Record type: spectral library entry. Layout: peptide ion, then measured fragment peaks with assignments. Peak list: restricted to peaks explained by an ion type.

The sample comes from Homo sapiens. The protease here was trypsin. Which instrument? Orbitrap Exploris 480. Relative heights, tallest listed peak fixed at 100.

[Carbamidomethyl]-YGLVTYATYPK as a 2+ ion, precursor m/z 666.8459
193.097=100 "a1"
278.114=78 "b2"
244.163=46 "y2"
843.425=44 "y7"
942.495=35 "y8"
1112.601=30 "y10"
391.198=24 "b3"
1055.578=19 "y9"
742.378=17 "y6"
407.232=14 "y3"
136.076=13 "imm. Y"
250.118=11 "a2"
579.314=9 "y5"
508.279=7 "y4"
490.264=6 "b4"
437.203=4 "internal TYAT"
573.304=4 "b5-18"
336.156=4 "internal TYA"
Confidence: 85%